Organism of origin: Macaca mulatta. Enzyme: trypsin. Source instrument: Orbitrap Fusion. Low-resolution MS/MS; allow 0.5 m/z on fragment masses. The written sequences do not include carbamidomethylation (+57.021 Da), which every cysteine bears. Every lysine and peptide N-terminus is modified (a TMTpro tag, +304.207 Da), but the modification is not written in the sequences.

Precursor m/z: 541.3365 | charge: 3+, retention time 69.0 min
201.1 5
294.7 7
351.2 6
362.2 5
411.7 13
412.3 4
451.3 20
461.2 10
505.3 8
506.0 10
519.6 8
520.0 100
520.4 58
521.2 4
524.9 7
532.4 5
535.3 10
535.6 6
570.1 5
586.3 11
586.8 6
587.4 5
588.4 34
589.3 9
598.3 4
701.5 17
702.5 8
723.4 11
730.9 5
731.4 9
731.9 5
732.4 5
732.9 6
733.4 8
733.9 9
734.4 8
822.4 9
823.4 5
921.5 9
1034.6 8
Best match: TIGM[Oxidation]VVIHK, 0.99
Chemical formula: C61[13C]14H130N14[15N]4O18S
Theoretical neutral mass: 1620.9882 Da
Mass error: -0.3 ppm
Matched intensity: 40%
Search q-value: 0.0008
Peptide ends: one end was not made by the enzyme
Peak assignments: y2^2+ at 294.7, y3^2+ at 351.2, b4^2+ at 362.2, b5^2+ at 411.7, y1 at 451.3, b6^2+ at 461.2, precursor-18^3+ at 535.3, b8^2+ at 586.3, y2 at 588.4, y2 M+1 at 589.3, y3 at 701.5, y3 M+1 at 702.5, b4 at 723.4, b5 at 822.4, b5 M+1 at 823.4, b6 at 921.5, b7 at 1034.6